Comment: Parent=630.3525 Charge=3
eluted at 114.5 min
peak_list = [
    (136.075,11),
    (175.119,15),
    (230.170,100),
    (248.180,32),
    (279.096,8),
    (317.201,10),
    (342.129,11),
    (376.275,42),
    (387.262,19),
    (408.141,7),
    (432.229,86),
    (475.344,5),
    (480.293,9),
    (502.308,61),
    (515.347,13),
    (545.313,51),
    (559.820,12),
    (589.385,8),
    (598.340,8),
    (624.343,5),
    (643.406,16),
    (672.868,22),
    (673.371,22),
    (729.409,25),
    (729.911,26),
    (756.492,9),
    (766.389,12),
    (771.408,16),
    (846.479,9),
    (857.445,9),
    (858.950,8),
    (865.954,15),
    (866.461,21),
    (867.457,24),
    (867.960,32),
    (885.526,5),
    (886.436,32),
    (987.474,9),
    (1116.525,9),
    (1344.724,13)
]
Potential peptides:
- [TMT6plex]-SDLPEDTELQRK[TMT6plex] | 99%
Mods: a TMT 6/10/11-plex tag on the N-terminus and a TMT 6/10/11-plex tag on K12
Matched intensity: 73%
Bonds covered: 9 of 11
Source protein: Rhotekin (RTKN, Q9BST9)
Protein positions: 33-44
Specificity: one end was not made by the enzyme
Order not shown by the fragments: L9-R11
Explained peaks: intact tag at 230.170 | b2 at 432.229 | y6²⁺ at 502.308 | b3 at 545.313 | y1 at 376.275 | b6 at 886.436 | y10²⁺ isotope at 729.911 | y10²⁺ at 729.409 | y9²⁺ isotope at 673.371 | y9²⁺ at 672.868 | y4²⁺ at 387.262 | y3-NH3 at 643.406 | b5 at 771.408 | y9 at 1344.724 | y2-NH3 at 515.347 | y7²⁺ at 559.820 | internal-PED at 342.129 | b1 at 317.201 | b8 at 1116.525 | b7 at 987.474 | y4-NH3 at 756.492 | y8²⁺ at 624.343 | y5-NH3 at 885.526

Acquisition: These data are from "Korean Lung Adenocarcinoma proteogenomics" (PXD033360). The sample derives from Homo sapiens. Experimental condition: material: lung tissue; clinical group: never-smoker lung adenocarcinoma without EGFR or ALK alteration; extract: tryptic peptides, high-pH reversed-phase fraction, global proteome; fraction: 17. The digest was prepared with trypsin. Spectra were acquired by HCD fragmentation; the instrument was Q Exactive.